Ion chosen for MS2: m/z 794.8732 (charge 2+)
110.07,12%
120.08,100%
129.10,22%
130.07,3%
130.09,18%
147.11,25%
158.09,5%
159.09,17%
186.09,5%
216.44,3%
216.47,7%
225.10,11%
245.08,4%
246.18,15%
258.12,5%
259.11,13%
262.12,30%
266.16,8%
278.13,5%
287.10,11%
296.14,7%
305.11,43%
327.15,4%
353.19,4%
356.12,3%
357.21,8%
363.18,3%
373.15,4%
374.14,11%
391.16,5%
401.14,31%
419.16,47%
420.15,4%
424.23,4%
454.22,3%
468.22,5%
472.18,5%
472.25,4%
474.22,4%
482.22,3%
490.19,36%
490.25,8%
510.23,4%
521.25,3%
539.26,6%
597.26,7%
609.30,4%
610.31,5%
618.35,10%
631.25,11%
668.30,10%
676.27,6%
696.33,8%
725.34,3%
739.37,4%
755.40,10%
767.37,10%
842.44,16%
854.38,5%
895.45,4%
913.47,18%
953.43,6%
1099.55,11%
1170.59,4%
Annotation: y(1) +K 147.11 | y(2) +V 246.18 | y(4) +DE 490.25 | y(5) +K 618.35 | y(6) +H 755.40 | y(7) +S 842.44 | y(8) +A 913.47 | y(9) +W 1099.55 | y(10) +A 1170.59 | b(2) +[Formyl]-EF 305.11 | b(3) +N 419.16 | b(4) +A 490.19 | b(5) +W 676.27 | y(1)-H2O 129.10 | y(1)-NH3 130.09 | y(3)-H2O 357.21 | y(4)-H2O 472.25 | y(8)-H2O 895.45 | b(2)-H2O 287.10 | b(3)-H2O 401.14 | b(4)-H2O 472.18 | a(3) 391.16 | internal NA-CO 158.09 | internal NA 186.09 | internal SH 225.10 | internal DE 245.08 | internal AW 258.12 | internal FN 262.12 | internal HK 266.16 | internal ASH-H2O 278.13 | internal ASH 296.14 | internal SHK 353.19 | internal ASHK 424.23 | internal SHKD 468.22 | internal WASH 482.22 | internal HKDE 510.23 | imm. H 110.07 | imm. F 120.08 | imm. W 159.09
What it could be: {"[Formyl]-EFNAWASHKDEVK": 0.90}
Elemental formula: C71H101N19O23
Calculated monoisotopic mass: 1587.7318 Da
Matched intensity: 80%
Bond coverage: 10 of 12
Protein: GMP synthase [glutamine-hydrolyzing] subunit A (guaAA, Q58970)
Protein positions: 118-130

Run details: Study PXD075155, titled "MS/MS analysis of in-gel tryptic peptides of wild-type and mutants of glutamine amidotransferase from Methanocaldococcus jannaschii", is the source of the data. In terms of species, the sample is from Methanocaldococcus jannaschii. Recorded for this sample: material: purified recombinant glutamine amidotransferase, in-gel tryptic peptides; genotype: D110N substitution. The peptides result from digestion with trypsin. For these measurements the instrument was Q Exactive HF.